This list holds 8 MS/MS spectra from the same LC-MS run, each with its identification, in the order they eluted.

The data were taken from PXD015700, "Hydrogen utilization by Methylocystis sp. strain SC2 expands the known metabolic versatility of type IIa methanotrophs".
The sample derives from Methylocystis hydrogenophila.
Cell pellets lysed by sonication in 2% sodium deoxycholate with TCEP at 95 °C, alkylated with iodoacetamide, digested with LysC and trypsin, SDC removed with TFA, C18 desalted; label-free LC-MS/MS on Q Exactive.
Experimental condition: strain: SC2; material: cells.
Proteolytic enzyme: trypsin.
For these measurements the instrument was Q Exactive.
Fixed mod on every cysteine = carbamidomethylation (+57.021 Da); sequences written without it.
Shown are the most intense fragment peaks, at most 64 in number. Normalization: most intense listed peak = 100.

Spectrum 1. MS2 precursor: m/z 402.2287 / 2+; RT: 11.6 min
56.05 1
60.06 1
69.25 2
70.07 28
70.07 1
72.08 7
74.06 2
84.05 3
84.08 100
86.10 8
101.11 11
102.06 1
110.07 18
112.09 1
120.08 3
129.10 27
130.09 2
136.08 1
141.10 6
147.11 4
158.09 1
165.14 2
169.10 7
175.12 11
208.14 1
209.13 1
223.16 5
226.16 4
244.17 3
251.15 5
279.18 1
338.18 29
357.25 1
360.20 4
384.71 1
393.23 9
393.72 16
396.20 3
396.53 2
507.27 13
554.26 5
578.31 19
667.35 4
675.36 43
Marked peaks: 70.07: P immonium, 84.08: K-NH3 immonium, 101.11: a1, 112.09: R-NH3 immonium, 120.08: F immonium, 141.10: int PA-CO, 158.09: y1-NH3, 169.10: int PA, 175.12: y1, 208.14: b2-H2O, 209.13: b2-NH3, 226.16: b2, 279.18: b3-H2O, 338.18: y6^2, 360.20: y3, 393.23: precursor-H2O^2, 393.72: precursor-NH3^2, 507.27: y4, 578.31: y5, 675.36: y6
Hits:
#1 KPAFANR (0.99)

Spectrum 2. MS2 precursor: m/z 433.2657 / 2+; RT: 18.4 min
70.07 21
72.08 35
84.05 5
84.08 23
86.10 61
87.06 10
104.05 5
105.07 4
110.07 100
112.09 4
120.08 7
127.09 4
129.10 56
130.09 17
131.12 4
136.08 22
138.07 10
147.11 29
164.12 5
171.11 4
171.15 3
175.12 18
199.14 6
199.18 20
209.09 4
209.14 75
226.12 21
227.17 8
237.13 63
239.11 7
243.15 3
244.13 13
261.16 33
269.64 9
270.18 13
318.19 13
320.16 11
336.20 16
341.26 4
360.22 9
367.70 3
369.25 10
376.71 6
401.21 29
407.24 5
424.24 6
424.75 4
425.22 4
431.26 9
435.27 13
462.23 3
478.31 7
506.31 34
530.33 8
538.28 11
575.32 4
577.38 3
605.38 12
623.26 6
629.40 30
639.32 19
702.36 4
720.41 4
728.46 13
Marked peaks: 72.08: V immonium, 84.08: K-NH3 immonium, 87.06: N immonium, 110.07: H immonium, 129.10: y1-H2O, 130.09: y1-NH3, 147.11: y1, 171.11: int VA, 171.15: int VV-CO, 199.14: int VV, 209.14: a2, 237.13: b2, 243.15: y2-H2O, 244.13: y2-NH3, 261.16: y2, 270.18: int VVA, 318.19: b3-H2O, 336.20: b3, 360.22: y3, 369.25: int VVVA, 424.75: precursor-NH3^2, 431.26: y4, 435.27: b4, 478.31: a5, 506.31: b5, 530.33: y5, 577.38: a6, 605.38: b6, 629.40: y6, 728.46: y7
Hits:
#1 HVVVAVNK (0.99)

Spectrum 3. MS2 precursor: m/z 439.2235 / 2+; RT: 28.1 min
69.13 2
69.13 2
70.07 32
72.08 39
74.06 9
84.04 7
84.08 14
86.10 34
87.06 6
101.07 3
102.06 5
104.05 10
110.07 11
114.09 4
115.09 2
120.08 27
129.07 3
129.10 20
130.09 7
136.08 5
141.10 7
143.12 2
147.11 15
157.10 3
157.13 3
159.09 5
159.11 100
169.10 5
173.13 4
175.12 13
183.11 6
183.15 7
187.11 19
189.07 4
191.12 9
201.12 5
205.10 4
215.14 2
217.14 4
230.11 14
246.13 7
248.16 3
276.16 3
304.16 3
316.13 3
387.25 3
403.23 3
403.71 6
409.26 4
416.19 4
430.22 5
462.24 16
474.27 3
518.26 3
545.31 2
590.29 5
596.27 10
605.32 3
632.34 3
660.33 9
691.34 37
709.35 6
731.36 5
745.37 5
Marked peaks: 72.08: V immonium, 74.06: T immonium, 84.04: E-H2O immonium, 84.08: K-NH3 immonium, 101.07: Q immonium, 102.06: E immonium, 129.10: y1-H2O, 130.09: y1-NH3, 147.11: y1, 159.09: W immonium, 159.11: a2, 169.10: b2-H2O, 173.13: int VT-CO, 183.11: int VT-H2O, 187.11: b2, 201.12: int VT, 230.11: int TQ, 276.16: y2, 316.13: int WE, 416.19: int TQW, 430.22: precursor-H2O^2, 462.24: y3, 590.29: y4, 691.34: y5
Hits:
#1 SVTQWEK (0.98)

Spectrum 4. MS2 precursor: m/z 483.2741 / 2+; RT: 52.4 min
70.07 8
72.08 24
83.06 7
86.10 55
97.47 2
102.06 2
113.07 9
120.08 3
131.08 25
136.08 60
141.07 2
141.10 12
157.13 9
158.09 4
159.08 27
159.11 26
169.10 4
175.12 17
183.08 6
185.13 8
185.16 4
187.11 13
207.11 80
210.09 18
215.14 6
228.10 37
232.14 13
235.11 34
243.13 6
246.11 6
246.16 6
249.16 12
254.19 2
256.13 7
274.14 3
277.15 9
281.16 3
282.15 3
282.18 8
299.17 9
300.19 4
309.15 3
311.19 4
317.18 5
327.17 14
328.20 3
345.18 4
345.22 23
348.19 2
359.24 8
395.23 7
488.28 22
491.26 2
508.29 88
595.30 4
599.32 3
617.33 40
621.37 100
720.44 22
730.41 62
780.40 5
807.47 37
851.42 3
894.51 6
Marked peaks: 72.08: V immonium, 86.10: L/I immonium, 131.08: a2, 136.08: Y immonium, 141.07: b2-H2O, 158.09: y1-NH3, 159.08: b2, 159.11: int SV-CO, 169.10: int SV-H2O, 175.12: y1, 187.11: int SV, 228.10: b3-H2O, 232.14: y2, 246.11: b3, 249.16: int LY-CO, 256.13: int SSV-H2O, 274.14: int SSV, 277.15: int LY, 282.18: int SVL-H2O, 300.19: int SVL, 311.19: y5^2, 317.18: a4, 327.17: b4-H2O, 328.20: y3-NH3, 345.18: b4, 345.22: y3, 395.23: y7-H2O^2, 491.26: y4-NH3, 508.29: y4, 621.37: y5, 720.44: y6, 807.47: y7, 894.51: y8
Hits:
#1 ASSVLYLGR (0.99)

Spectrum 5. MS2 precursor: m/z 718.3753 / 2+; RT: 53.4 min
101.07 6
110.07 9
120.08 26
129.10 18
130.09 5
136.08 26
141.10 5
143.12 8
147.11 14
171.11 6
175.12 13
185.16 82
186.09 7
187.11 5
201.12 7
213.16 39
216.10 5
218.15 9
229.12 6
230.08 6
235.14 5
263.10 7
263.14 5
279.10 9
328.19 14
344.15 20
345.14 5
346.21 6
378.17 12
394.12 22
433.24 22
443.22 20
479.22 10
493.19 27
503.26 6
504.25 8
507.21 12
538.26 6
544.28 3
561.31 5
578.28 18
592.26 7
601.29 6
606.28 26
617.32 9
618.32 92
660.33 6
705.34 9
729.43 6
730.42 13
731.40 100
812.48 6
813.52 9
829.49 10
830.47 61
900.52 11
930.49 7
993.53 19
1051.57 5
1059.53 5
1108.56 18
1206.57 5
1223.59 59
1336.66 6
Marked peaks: 101.07: Q immonium, 129.10: y1-H2O, 130.09: y1-NH3, 136.08: Y immonium, 143.12: int IG-CO, 147.11: y1, 171.11: int IG, 185.16: a2, 186.09: int GQ, 201.12: y2-NH3, 213.16: b2, 216.10: int QS, 218.15: y2, 229.12: int LD, 235.14: int YV-CO, 263.14: int YV, 279.10: int DY, 328.19: b3, 344.15: int LDD, 346.21: y3, 378.17: int DYV, 394.12: int DDY, 433.24: y4, 443.22: b4, 493.19: int DDYV, 507.21: int LDDY, 578.28: a5, 601.29: y6-NH3, 606.28: b5, 618.32: y6, 660.33: y12-NH3^2, 705.34: b6, 731.40: y7, 830.47: y8, 993.53: y9, 1108.56: y10, 1206.57: y11-NH3, 1223.59: y11, 1336.66: y12
Hits:
#1 VLDDYVIGQSQAK (0.99)

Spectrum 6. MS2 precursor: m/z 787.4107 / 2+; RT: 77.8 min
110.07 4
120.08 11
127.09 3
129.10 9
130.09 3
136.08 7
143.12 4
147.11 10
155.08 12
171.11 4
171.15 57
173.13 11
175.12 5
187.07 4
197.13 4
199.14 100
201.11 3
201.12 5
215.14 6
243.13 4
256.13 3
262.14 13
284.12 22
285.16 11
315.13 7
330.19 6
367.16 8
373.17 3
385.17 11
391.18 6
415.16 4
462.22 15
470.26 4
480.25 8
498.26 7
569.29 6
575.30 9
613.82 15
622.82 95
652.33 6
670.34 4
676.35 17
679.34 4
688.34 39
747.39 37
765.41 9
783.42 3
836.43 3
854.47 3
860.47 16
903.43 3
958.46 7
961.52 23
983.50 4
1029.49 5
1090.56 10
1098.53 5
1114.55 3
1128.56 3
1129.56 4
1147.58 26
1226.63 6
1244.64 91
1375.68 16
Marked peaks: 127.09: int PG-CO, 129.10: y1-H2O, 130.09: y1-NH3, 147.11: y1, 155.08: int PG, 171.15: a2, 187.07: int GE, 197.13: int TI-H2O, 199.14: b2, 215.14: int TI, 262.14: y2, 284.12: int PGE, 330.19: b3, 373.17: y3-H2O, 385.17: int PGET, 391.18: y3, 415.16: int MPGE, 462.22: y4, 498.26: int PGETI, 569.29: int PGETIA, 575.30: y5, 613.82: y12-H2O^2, 622.82: y12^2, 676.35: y6, 679.34: y13-H2O^2, 688.34: y13^2, 747.39: y7, 860.47: y8, 961.52: y9, 1090.56: y10, 1147.58: y11, 1226.63: y12-H2O, 1244.64: y12, 1375.68: y13
Hits:
#1 VVMPGETIATIAEDK (0.99)

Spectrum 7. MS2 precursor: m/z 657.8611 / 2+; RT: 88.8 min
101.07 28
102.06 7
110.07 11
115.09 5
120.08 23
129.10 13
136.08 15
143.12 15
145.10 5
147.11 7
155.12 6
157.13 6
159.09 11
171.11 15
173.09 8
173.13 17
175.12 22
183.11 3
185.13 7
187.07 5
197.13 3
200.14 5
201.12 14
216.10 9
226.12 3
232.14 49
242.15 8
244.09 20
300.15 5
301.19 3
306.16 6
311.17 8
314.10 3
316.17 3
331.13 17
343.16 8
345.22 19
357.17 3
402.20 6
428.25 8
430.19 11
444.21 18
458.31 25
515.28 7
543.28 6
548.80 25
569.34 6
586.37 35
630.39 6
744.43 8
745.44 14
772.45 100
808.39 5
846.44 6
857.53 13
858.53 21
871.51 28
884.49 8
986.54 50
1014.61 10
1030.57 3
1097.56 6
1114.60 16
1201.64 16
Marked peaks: 101.07: Q immonium, 143.12: int IG-CO, 159.09: W immonium, 171.11: int IG, 173.13: a2, 175.12: y1, 183.11: b2-H2O, 201.12: b2, 216.10: int SQ, 232.14: y2, 242.15: int QL, 244.09: int QD, 301.19: a3, 311.17: b3-H2O, 331.13: int SQD, 343.16: int QDV, 345.22: y3, 430.19: int SQDV, 444.21: b4, 458.31: y4, 515.28: a5, 543.28: b5, 548.80: y9-H2O^2, 569.34: y5-NH3, 586.37: y5, 772.45: y6, 871.51: y7, 986.54: y8, 1097.56: y9-NH3, 1114.60: y9, 1201.64: y10
Hits:
#1 LSQDVWQLIGR (0.99)

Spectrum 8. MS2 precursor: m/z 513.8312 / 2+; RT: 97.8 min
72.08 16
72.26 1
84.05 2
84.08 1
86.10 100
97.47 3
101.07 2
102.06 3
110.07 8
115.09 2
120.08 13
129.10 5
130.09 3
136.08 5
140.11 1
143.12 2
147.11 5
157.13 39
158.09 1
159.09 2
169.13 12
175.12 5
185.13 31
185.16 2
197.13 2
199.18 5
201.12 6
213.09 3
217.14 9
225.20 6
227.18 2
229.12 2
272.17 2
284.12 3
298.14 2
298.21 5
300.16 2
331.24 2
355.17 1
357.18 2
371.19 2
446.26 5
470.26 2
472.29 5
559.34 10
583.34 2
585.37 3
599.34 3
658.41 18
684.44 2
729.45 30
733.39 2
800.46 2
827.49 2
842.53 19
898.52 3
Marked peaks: 72.08: V immonium, 84.08: K-NH3 immonium, 86.10: L/I immonium, 129.10: y1-H2O, 130.09: y1-NH3, 147.11: y1, 157.13: a2, 185.13: b2, 199.18: int LI-CO, 201.12: int LD-CO, 227.18: int LI, 229.12: int LD, 298.21: b3, 300.16: int LDA, 331.24: y3, 446.26: y4, 559.34: y5, 658.41: y6, 729.45: y7, 842.53: y8
Hits:
#1 ALIAVLDALK (0.99)